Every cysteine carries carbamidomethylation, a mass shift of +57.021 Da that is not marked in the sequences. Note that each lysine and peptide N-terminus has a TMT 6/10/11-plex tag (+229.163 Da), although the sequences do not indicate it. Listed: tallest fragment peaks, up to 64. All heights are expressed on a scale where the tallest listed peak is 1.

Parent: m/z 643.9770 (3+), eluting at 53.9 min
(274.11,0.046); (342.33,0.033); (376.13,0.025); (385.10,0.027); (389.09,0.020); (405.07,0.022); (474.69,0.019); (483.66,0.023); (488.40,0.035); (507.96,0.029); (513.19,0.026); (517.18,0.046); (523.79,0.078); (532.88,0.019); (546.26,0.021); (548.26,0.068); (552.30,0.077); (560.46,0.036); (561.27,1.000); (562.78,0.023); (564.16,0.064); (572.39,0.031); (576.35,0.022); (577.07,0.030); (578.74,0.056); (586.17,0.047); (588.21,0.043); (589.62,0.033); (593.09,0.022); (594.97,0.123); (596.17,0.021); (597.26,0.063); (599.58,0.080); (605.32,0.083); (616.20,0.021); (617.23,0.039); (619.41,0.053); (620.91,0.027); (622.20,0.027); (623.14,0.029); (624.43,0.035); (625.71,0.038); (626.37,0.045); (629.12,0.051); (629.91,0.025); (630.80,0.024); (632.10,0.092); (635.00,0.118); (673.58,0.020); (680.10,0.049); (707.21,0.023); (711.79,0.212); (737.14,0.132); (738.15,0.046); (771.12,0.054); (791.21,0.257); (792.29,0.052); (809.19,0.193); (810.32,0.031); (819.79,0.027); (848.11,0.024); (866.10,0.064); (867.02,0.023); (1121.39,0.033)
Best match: TLS[Phospho]PTPSAEGYQDVR (prob. 0.80); T[Phospho]LSPTPSAEGYQDVR (prob. 0.10); TLSPT[Phospho]PSAEGYQDVR (prob. 0.05)
The fragments leave the site open.
Source protein: Actin-binding LIM protein 1 (Ablim1, Q8K4G5)
Position in protein: 473-487
Taxon: Mus musculus
Observed mass: 1928.909 Da
Annotation, taking the likeliest candidate: 274.11: y2+, 389.09: y3+, 483.66: b8-H3PO4++, 513.19: b3-H3PO4+, 517.18: y4+, 548.26: b9-H3PO4++, 561.27: y10++, 593.09: b3-H2O+, 737.14: y6+, 738.15: y6+ M+1, 791.21: b5-H2O+ or y14-H2O++, 809.19: b5+, 810.32: b5+ M+1, 866.10: y7+, 867.02: y7+ M+1, 1121.39: y10+

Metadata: organism=Mus musculus. Recorded for this sample: strain: Collaborative Cross strains (mixed in multiplex); material: liver; treatment: fasted 6 hours; extract: Fe-NTA phosphopeptide enrichment; multiplexed samples: male and female mice of 58 Collaborative Cross strains plus pooled reference. The proteins had been digested by trypsin. For these spectra the fragmentation method was CID. Fragment m/z values are accurate only to about 0.5.